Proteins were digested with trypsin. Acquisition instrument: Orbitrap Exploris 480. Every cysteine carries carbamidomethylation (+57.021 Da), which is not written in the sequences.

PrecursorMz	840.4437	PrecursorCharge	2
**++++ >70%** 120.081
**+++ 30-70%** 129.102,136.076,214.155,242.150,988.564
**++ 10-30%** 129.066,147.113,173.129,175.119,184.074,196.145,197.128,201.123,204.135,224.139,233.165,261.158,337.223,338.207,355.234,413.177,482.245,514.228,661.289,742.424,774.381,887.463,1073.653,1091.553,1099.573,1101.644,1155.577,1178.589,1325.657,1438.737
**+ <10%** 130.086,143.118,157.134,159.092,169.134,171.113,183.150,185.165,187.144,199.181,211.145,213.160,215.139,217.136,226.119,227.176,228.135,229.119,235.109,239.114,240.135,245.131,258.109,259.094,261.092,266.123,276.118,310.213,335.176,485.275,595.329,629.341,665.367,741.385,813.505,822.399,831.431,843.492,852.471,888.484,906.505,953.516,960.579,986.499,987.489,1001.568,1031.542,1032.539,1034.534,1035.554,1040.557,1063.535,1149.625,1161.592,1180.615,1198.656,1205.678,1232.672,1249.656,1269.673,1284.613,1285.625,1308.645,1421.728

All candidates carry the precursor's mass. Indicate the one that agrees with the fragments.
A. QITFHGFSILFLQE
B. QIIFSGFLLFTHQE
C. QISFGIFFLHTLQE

It's B: QIIFSGFLLFTHQE.

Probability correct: 0.99
Assignments: imm. F (120.08), II-28 internal (199.18), a2 (214.16), b2-18 (224.14), II internal (227.18), IF-28 internal (233.17), FS internal (235.11), TH internal (239.11), b2 (242.15), y2-18 (258.11), y2-17 (259.09), IF internal (261.16), HQ internal (266.12), y2 (276.12), b3-18 (337.22), b3-17 (338.21), b3 (355.23), y3 (413.18), b4-17 (485.28), y4 (514.23), b6-17 (629.34), y5 (661.29), y6 (774.38), parent-18^2 (831.43), y7 (887.46), b8-18 (888.48), b8 (906.51), b9-18 (1001.57), y8 (1034.53), y9 (1091.55), b10-17 (1149.63), y10 (1178.59), y11-17 (1308.65), y11 (1325.66), y12-17 (1421.73), y12 (1438.74)